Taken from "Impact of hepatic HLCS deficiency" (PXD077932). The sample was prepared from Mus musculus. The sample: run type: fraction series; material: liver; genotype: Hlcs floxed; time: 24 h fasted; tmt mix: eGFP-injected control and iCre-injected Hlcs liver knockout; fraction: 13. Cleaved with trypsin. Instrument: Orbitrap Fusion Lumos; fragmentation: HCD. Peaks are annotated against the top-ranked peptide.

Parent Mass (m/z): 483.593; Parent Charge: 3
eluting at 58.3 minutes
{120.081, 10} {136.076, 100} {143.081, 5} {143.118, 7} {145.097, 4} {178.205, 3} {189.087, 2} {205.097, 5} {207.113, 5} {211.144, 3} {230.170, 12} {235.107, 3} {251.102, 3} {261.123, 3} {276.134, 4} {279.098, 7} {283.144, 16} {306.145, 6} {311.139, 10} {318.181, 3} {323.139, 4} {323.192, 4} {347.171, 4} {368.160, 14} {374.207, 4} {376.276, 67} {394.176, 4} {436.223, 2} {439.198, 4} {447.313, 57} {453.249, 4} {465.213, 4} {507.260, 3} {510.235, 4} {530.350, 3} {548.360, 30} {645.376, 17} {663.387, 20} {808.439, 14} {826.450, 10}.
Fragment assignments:
- 376.276: y_1
- 447.313: y_2
- 548.360: y_3
- 663.387: y_4
- 826.450: y_5
- 143.081: b_2
- 306.145: b_3
- 510.235: b_5
- 530.350: y_3-H2O
- 645.376: y_4-H2O
- 323.192: y_4-H2O^2
- 808.439: y_5-H2O
- 205.097: int. FG
- 207.113: int. AY-CO
- 235.107: int. AY
- 251.102: int. YD-CO
- 279.098: int. YD
- 283.144: int. YF-CO
- 311.139: int. YF
- 318.181: int. FGI
- 368.160: int. YFG
- 439.198: int. AYFG
- 120.081: imm(F)
- 136.076: imm(Y)
- 230.170: intact tag
Sequence: AAYFGIYDTAK[TMT6plex]
Chance of being right: 99%
Mods: a TMT 6/10/11-plex tag on K11
Monoisotopic mass: 1447.7550 Da
Matched intensity: 89%
Backbone bonds with an ion: 8 of 10
Protein: ADP/ATP translocase 2 (Slc25a5, P51881)
Protein's organism: Mus musculus